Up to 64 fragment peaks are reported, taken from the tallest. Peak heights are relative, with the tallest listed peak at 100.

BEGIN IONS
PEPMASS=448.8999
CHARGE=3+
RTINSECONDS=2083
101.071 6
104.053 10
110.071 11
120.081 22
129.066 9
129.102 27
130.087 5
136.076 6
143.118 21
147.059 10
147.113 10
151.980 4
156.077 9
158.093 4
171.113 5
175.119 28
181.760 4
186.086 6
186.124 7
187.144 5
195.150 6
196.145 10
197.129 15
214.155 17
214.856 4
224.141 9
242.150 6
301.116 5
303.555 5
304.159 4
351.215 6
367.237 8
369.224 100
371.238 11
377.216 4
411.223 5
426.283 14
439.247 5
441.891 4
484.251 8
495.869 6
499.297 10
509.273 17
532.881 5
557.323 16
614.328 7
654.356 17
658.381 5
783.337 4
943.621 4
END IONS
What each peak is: 175.119 is y1 +R | 371.238 is y3 +PV | 186.124 is y3++ | 499.297 is y5 +GA | 614.328 is y6 +D | 426.283 is b4 | 557.323 is b5 +M | 158.093 is y1-NH3 | 120.081 is b2-NH3++ | 104.053 is M immonium
Peptide call: RVGLMC[Propionamide]DGAPVR (confident)
Molecular formula: C55H97N19O16S2; Theoretical neutral mass: 1343.6802 Da; Share of listed intensity explained: 24%; Protein: Aminomethyltransferase, mitochondrial (AMT, P25285); Species: Bos taurus; Measured neutral mass: 1343.678 Da; Residues the ladder does not order: R1-L4, G8-A9, P10-V11

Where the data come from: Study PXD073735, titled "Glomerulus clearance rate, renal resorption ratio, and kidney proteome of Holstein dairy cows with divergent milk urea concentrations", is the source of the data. Taxon: Bos taurus. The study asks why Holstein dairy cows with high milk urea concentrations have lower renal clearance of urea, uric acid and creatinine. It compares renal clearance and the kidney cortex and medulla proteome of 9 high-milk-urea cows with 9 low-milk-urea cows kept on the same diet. Recorded for this sample: strain: German Holstein; material: kidney cortex and medulla; medium: total mixed ration, 15% crude protein. The protease used was trypsin. Instrument | Q Exactive HF.